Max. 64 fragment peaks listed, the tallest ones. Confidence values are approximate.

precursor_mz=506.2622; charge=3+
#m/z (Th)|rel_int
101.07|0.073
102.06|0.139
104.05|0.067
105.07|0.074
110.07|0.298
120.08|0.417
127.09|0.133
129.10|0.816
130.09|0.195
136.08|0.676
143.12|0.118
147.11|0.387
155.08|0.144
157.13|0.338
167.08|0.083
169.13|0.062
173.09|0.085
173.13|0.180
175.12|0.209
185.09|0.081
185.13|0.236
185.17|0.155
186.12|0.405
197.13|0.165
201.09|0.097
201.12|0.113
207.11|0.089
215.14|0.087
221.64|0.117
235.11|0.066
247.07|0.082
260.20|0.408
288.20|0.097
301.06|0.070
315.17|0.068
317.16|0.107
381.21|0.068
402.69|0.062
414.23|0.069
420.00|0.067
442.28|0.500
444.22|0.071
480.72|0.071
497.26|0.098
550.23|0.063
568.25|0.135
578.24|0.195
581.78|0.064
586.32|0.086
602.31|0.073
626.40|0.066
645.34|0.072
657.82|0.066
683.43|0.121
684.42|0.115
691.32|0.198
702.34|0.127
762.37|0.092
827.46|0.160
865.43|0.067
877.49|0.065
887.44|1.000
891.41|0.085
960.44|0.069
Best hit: IAEMGKPVLGENCR
Estimated confidence: near certain, 99%
Mods: none; Elemental formula: C63H109N19O20S2; Monoisotopic mass: 1515.7538 Da; Backbone bonds with an ion: 7 of 13; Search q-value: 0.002; Organism: Homo sapiens; Observed mass: 1515.765 Da; Residues the ladder does not order: M4-K6, P7-V8, G10-C13
Fragment ions: 102.06 = E immonium; 104.05 = M immonium; 157.13 = a2; 175.12 = y1; 185.13 = b2; 317.16 = internal MGK; 444.22 = y8²⁺; 578.24 = y5; 602.31 = y11²⁺; 657.82 = y12-H2O²⁺; 691.32 = y6; 702.34 = y13²⁺; 887.44 = y8

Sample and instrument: This one is from Homo sapiens. Recorded for this sample: material: brain tissue; clinical group: idiopathic Parkinson's disease. The proteins had been digested by trypsin. These are HCD spectra acquired on Q Exactive HF.